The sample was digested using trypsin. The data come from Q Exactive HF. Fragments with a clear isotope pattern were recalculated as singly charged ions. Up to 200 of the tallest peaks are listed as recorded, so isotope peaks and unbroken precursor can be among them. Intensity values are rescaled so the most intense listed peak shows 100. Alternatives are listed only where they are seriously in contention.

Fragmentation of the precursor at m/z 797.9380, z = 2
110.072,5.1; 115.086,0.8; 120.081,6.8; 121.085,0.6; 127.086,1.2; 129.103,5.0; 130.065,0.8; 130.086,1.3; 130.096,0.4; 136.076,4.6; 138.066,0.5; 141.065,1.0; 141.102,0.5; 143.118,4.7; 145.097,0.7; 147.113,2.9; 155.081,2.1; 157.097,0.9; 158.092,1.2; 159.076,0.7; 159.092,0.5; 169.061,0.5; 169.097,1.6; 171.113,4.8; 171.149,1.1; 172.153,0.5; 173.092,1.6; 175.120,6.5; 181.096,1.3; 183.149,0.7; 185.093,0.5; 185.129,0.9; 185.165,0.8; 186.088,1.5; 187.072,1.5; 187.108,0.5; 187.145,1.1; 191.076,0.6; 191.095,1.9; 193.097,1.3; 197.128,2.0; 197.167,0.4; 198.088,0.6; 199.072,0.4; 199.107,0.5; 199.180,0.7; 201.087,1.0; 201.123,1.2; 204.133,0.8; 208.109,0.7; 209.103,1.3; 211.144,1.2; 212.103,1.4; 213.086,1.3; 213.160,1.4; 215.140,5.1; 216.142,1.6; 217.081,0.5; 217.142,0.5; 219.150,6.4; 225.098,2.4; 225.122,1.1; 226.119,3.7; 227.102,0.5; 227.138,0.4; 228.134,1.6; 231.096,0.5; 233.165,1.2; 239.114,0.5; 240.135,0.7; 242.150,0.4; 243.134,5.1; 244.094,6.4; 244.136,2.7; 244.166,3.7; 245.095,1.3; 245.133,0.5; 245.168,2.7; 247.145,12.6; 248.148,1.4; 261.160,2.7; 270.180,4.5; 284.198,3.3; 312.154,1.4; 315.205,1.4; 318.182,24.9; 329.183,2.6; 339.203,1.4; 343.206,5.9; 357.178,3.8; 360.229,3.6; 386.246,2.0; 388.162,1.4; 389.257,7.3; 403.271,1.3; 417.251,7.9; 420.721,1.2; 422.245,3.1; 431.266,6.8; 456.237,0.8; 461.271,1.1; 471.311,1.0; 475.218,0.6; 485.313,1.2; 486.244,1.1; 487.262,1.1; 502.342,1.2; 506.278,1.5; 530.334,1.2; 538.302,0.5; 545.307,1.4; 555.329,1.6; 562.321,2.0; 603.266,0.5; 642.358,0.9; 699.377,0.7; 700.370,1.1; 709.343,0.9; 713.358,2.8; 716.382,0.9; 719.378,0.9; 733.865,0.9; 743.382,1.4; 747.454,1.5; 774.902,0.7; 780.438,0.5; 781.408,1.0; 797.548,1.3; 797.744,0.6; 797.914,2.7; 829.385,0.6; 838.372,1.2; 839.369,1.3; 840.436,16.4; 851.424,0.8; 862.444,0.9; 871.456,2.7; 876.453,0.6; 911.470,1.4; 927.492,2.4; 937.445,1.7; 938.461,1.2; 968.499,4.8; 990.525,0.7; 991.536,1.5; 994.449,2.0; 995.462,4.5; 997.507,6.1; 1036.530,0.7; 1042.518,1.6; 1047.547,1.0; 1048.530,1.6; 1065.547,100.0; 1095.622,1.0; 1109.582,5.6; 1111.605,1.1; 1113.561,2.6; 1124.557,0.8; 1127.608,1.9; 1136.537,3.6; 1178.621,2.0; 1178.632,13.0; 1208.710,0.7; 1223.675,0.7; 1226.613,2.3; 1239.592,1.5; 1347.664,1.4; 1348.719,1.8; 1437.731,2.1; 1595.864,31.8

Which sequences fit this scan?
FVAVLPGAPGQSGAPAR (very strong)

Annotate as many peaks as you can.
Imm-F = 120.081 | Imm-F isotope = 121.085 | int. PG-CO = 127.086 | int. AP-CO = 141.102 | int. VA-CO = 143.118 | int. PG = 155.081 | y1-NH3+ = 158.092 | int. AP = 169.097 | int. VA = 171.113 | y1+ = 175.120 | int. LP-CO = 183.149 | int. VL-CO = 185.165 | int. GQ = 186.088 | int. LP = 211.144 | int. VL = 213.160 | a2+ = 219.150 | int. PGA = 226.119 | int. APA = 240.135 | b2+ = 247.145 | b2+ isotope = 248.148 | int. VAV = 270.180 | int. AVL = 284.198 | b3+ = 318.182 | int. LPGA = 339.203 | y3+ = 343.206 | a4+ = 389.257 | b4+ = 417.251 | y9++ = 420.721 | y10++ = 456.237 | a5+ = 502.342 | b5+ = 530.334 | y8+ = 743.382 | y9+ = 840.436 | y10+ = 911.470 | y11+ = 968.499 | y12-NH3+ = 1048.530 | y12+ = 1065.547 | y13+ = 1178.632